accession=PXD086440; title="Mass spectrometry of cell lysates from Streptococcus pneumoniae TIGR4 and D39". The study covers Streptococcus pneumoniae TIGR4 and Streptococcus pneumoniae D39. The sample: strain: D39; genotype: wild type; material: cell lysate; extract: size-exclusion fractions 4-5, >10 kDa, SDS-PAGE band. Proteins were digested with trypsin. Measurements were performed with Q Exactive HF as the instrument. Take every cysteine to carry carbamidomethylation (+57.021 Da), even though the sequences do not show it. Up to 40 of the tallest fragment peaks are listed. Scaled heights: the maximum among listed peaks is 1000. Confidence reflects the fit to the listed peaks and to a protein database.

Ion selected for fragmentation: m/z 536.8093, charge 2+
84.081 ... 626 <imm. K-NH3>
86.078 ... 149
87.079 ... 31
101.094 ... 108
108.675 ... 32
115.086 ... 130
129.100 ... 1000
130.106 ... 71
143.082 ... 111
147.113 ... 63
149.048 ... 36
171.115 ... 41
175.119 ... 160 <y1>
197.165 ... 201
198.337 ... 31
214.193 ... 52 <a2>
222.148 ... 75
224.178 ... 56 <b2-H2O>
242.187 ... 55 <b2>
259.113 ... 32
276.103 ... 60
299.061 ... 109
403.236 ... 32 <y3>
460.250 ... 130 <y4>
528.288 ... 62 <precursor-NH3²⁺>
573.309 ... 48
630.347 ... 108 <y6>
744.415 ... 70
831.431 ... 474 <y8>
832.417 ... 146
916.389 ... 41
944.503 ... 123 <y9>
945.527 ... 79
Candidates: {"KISNGIGVER": "secure"}
Modified residues: none | Chemical formula: C45H81N15O15 | Calculated mass: 1071.6037 Da | Precursor error: +0.4 ppm | Cleavages seen: 6 of 9 | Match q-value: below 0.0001 | Protein: Large ribosomal subunit protein bL19 (rplS, Q04K32) | Protein positions: 63-72 | Protein's organism: Streptococcus pneumoniae | Observed mass: 1071.604 Da | Order not shown by the fragments: S3-N4, G5-I6, V8-E9